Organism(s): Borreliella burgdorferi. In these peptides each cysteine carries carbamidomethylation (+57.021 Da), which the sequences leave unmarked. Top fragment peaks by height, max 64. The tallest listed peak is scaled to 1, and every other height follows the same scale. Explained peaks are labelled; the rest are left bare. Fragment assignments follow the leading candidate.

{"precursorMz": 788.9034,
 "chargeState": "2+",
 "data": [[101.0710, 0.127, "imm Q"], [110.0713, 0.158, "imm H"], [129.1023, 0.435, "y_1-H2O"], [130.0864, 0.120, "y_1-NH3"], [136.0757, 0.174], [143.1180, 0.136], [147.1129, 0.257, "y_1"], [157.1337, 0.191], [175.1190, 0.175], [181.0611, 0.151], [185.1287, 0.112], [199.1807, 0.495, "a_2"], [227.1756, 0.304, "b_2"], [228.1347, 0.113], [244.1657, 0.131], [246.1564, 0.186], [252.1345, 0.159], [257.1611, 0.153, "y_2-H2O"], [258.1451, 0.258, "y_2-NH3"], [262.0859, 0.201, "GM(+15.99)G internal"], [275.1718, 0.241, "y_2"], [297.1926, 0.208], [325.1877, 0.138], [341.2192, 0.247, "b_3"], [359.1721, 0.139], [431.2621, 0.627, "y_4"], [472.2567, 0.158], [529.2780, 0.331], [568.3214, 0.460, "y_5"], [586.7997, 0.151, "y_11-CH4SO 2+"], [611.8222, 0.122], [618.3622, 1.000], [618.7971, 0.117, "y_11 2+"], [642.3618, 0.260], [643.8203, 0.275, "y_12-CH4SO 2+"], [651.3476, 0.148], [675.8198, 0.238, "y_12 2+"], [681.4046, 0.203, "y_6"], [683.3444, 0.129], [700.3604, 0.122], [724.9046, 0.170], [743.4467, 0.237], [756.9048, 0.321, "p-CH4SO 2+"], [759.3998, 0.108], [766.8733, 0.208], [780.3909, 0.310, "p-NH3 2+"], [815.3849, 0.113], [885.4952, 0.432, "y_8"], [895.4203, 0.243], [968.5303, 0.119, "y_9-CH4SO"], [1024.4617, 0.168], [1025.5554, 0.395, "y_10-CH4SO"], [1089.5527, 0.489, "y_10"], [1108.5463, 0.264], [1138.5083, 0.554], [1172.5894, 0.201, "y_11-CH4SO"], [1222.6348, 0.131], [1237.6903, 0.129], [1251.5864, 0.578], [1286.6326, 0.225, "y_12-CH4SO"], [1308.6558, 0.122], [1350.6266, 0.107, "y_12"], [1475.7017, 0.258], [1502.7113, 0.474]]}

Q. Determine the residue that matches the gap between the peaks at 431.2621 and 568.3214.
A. Gap 137.0593: histidine (H), residue mass 137.0589.

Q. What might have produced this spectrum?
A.
#1 LLNM(+15.99)GM(+15.99)GFLHGVQK | almost certain

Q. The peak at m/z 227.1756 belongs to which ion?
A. The peak at m/z 227.1756 is the ion b_2, which here means the first 2 residues (LL), charge 1+.